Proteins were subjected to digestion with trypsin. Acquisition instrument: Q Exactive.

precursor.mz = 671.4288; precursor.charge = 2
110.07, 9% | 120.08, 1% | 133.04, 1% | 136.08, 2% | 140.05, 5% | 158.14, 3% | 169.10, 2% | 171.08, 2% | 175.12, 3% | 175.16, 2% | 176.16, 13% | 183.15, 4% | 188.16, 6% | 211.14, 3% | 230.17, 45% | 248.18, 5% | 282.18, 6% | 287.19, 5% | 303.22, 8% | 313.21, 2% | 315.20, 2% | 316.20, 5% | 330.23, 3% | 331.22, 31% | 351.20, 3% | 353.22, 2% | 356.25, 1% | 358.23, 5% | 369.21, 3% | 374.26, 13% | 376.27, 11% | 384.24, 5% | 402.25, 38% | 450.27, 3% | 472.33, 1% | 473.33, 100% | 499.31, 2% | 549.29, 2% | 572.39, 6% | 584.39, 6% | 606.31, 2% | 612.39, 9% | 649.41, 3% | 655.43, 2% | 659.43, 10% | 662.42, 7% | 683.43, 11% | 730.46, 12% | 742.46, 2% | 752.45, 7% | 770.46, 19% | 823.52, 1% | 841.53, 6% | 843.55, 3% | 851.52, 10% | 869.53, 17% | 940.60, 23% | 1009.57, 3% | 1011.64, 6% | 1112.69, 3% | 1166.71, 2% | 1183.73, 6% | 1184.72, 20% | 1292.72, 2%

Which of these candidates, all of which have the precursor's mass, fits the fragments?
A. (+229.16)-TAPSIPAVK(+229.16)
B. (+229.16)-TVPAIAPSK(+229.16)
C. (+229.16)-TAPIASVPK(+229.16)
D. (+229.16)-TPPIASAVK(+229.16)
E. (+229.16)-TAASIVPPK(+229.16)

Answer: C

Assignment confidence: 0.99
Peak annotations:
169.10	internal AP
183.15	internal PI-CO
211.14	internal PI
230.17	intact tag
282.18	internal API
303.22	a1+
331.22	b1+
353.22	internal APIA
369.21	internal PIAS
374.26	a2+
376.27	y1+
384.24	b2-H2O+
402.25	b2+
473.33	y2+
499.31	b3+
572.39	y3+
584.39	a4+
612.39	b4+
655.43	a5+
659.43	y4+
662.42	p-H2O++
683.43	b5+
730.46	y5+
742.46	a6+
752.45	b6-H2O+
770.46	b6+
841.53	a7+
843.55	y6+
851.52	b7-H2O+
869.53	b7+
940.60	y7+
1011.64	y8+